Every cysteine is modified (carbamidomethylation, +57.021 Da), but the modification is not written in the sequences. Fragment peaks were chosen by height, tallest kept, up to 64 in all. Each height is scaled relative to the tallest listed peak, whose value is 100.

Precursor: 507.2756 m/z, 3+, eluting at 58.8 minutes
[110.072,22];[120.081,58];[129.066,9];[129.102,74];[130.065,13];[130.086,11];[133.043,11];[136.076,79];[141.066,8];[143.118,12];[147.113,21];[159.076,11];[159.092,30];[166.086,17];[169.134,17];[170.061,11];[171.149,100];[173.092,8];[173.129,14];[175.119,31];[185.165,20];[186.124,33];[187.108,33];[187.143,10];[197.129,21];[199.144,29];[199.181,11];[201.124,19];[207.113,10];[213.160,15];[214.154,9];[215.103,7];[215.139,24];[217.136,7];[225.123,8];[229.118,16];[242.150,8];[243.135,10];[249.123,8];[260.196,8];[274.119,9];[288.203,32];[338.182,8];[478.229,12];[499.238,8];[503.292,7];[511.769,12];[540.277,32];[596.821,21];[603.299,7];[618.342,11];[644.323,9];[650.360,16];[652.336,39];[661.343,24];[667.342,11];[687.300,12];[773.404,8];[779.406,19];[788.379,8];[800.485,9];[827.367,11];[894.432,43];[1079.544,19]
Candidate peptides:
1. VVELGKDEFNTLR - 0.99
PTMs: none
Chemical formula: C67H110N18O22
Theoretical neutral mass: 1518.8042 Da
Precursor mass error: +0.5 ppm
Explained intensity: 50%
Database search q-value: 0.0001
Source protein: Protein disulfide isomerase (GL50803_0029487, E2RTR8)
Organism: Giardia intestinalis
Peak identities: imm F (120.081), a2 (171.149), y1 (175.119), y3-18^2 (186.124), int TL-28 (187.143), int TL-18 (197.129), b2 (199.144), int VE-28 (201.124), int TL (215.139), int EL-18 (225.123), int VE (229.118), int EL (243.135), y2 (288.203), y4 (503.292), y8^2 (511.769), y9^2 (540.277), y10^2 (596.821), y5 (650.360), y11-18^2 (652.336), y11^2 (661.343), y6 (779.406), y7 (894.432), y9 (1079.544)

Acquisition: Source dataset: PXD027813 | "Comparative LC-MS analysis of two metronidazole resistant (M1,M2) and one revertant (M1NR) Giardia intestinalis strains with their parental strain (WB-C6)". Material from Giardia lamblia ATCC 50803 was analysed. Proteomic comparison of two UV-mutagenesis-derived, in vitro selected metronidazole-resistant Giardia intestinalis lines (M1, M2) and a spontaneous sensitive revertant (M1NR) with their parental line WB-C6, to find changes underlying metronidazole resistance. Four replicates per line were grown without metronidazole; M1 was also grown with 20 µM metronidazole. Sample details: material: trophozoite cells; medium: TYI-S-33; strain: WB-C6; genotype: parental, metronidazole sensitive. The proteins underwent trypsin digestion. Instrument: Q Exactive Plus; fragmentation: HCD.